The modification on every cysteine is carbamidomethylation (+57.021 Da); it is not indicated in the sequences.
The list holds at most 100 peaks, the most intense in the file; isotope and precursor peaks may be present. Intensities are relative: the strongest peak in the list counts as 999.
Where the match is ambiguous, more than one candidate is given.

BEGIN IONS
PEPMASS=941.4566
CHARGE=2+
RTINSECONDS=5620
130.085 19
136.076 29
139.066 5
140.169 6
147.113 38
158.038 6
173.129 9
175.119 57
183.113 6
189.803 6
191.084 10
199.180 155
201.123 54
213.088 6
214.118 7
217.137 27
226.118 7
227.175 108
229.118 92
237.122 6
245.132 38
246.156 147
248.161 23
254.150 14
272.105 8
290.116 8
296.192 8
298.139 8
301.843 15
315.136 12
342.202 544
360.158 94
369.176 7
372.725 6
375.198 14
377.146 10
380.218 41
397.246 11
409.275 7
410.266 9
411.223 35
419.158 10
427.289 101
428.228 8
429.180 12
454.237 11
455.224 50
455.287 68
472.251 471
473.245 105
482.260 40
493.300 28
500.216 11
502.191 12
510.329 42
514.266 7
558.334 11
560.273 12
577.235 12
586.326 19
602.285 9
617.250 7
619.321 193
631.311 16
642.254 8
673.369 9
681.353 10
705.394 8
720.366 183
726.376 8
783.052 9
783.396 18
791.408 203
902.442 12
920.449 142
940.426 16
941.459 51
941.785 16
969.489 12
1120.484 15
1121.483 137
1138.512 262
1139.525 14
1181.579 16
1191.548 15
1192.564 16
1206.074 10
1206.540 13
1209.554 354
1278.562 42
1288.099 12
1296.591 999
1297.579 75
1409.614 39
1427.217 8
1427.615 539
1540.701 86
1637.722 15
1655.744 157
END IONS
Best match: LLDLMSAW(diox)EATFPEAR
Match confidence: highly likely, 90%
Modified residues: dioxidation on W8
Chemical formula: C84H128N20O27S
Theoretical neutral mass: 1880.8978 Da
Precursor mass error: +0.4 ppm
Backbone bonds with an ion: 14 of 15
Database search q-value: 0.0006
Neutral mass: 1880.899 Da
Order not fixed by the main ion series: none
Fragment assignments: y1 at 175.119, y2 at 246.156, y3 at 375.198, y4 at 472.251, y5 at 619.321, y6 at 720.366, y7 at 791.408, y8 at 920.449, y9 at 1138.512, y10 at 1209.554, y11 at 1296.591, y12 at 1427.615, y13 at 1540.701, y14 at 1655.744, b2 at 227.175, b3 at 342.202, b4 at 455.287, b5 at 586.326, y4-H2O at 454.237, y4-NH3 at 455.224, y8-H2O at 902.442, y9-NH3 at 1121.483, y10-H2O at 1191.548, y11-H2O at 1278.562, y12-H2O at 1409.614, y14-H2O at 1637.722, a2 at 199.180, a4 at 427.289, a5 at 558.334, prec(2+) at 941.459, internal LD-CO at 201.123, internal LM-CO at 217.137, internal LD at 229.118, internal LM at 245.132, internal AW(diox) at 290.116, internal PEA at 298.139, internal DLM at 360.158, internal SAW(diox) at 377.146, internal AW(diox)E at 419.158, internal LDLM at 473.245, y9 13C at 1139.525

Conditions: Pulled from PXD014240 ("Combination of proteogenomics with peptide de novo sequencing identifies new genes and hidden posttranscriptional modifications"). The sample was sourced from Sordaria macrospora. Recorded for this sample: strain: R19027 (wild type); genotype: wild type; genome: PRJNA391581; material: mycelium; time: 7 days; medium: BMM liquid medium; method: trypsin digestion, pH 8. Proteolytic enzyme: trypsin.